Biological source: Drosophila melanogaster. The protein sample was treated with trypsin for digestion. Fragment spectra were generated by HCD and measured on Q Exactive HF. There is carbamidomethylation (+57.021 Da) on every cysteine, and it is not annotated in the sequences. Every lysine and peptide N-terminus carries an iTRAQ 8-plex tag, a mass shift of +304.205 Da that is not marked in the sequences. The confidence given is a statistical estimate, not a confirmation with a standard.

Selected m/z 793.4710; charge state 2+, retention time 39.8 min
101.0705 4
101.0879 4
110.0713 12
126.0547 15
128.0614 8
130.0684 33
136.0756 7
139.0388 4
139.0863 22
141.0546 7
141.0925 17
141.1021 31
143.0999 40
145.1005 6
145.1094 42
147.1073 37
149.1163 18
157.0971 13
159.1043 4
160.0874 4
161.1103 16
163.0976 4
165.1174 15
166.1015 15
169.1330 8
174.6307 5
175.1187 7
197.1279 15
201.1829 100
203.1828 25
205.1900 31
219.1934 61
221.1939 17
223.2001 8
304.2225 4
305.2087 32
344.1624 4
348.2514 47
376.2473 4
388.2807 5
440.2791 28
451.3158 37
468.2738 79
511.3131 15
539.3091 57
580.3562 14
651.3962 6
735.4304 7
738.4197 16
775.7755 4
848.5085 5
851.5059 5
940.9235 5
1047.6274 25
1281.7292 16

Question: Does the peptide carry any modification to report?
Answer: No modification to report.

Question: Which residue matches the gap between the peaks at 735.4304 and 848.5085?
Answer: A residue mass of 113.0841, that of leucine or isoleucine (L/I), matches the observed gap of 113.0781.

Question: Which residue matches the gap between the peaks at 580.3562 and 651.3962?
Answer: Spacing 71.0400 -> alanine (A), residue mass 71.0371.

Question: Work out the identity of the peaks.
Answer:
451.3158,y1
580.3562,y2
651.3962,y3
738.4197,y4
851.5059,y5
1047.6274,y7
468.2738,b1
539.3091,b2
735.4304,b4
848.5085,b5
440.2791,a1
511.3131,a2
136.0756,Y immonium
305.2087,tag ion

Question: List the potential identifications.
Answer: YAPVISAEK, 0.99

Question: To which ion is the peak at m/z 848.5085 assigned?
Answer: m/z 848.5085 is identified as b5, representing the first 5 residues (YAPVI), charge 1+.

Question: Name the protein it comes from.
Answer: Tubulin alpha-3 chain (alphaTub84D, P06605), residues 272 to 280 (shared; other genes: 9).

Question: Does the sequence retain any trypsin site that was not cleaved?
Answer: No, none.